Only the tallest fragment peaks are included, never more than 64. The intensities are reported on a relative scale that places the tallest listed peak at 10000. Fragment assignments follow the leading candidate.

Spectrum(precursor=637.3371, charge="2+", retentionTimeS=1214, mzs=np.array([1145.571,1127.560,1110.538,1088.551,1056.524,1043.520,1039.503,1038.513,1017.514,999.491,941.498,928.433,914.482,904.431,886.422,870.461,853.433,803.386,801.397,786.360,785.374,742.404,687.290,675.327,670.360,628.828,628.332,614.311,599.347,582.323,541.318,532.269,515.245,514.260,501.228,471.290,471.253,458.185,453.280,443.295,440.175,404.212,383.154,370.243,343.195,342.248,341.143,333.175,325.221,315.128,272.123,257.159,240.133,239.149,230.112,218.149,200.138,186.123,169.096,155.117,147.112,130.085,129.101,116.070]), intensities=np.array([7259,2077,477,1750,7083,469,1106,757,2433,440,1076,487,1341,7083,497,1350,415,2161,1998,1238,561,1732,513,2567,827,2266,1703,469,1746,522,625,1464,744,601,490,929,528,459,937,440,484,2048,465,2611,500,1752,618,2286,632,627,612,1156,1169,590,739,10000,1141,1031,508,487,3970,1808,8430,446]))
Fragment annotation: 147.112 (y1 +K) | 218.149 (y2 +A) | 333.175 (y3 +D) | 404.212 (y4 +A) | 532.269 (y5 +Q) | 675.327 (y6 +E[Methyl]) | 803.386 (y7 +Q) | 904.431 (y8 +T) | 1017.514 (y9 +L) | 1088.551 (y10 +A) | 1145.571 (y11 +G) | 186.123 (b2 +KG) | 257.159 (b3 +A) | 370.243 (b4 +L) | 471.290 (b5 +T) | 599.347 (b6 +Q) | 742.404 (b7 +E[Methyl]) | 870.461 (b8 +Q) | 941.498 (b9 +A) | 471.253 (b9²⁺) | 1056.524 (b10 +D) | 1127.560 (b11 +A) | 129.101 (y1-H2O) | 130.085 (y1-NH3) | 200.138 (y2-H2O) | 514.260 (y5-H2O) | 515.245 (y5-NH3) | 785.374 (y7-H2O) | 786.360 (y7-NH3) | 886.422 (y8-H2O) | 169.096 (b2-NH3) | 239.149 (b3-H2O) | 240.133 (b3-NH3) | 453.280 (b5-H2O) | 582.323 (b6-NH3) | 853.433 (b8-NH3) | 1038.513 (b10-H2O) | 1039.503 (b10-NH3) | 1110.538 (b11-NH3) | 342.248 (a4) | 443.295 (a5) | 628.332 (prec-H2O²⁺) | 628.828 (prec-NH3²⁺) | 230.112 (internal TQ) | 272.123 (internal QE[Methyl]) | 315.128 (internal QAD) | 343.195 (internal LTQ) | 458.185 (internal E[Methyl]QAD) | 501.228 (internal TQE[Methyl]Q)
Peptide call: KGALTQE[Methyl]QADAK
Match confidence: strong, 90%
Molecular formula: C53H92N16O20
Explained intensity: 90%
Bonds covered: 11 of 11
Source protein: Small ribosomal subunit protein bS16 (rpsP, A5FKD9)
Protein positions: 91-102
Species: Flavobacterium johnsoniae
Neutral mass: 1272.660 Da
Order not fixed by the main ion series: none

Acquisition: The sample was taken from Flavobacterium johnsoniae UW101. The sample: strain: UW101; material: soluble fraction; extract: SDS-PAGE gel bands, trypsin digest. Protein cleavage by trypsin. The mass spectrometer used for acquisition was Orbitrap Fusion Lumos.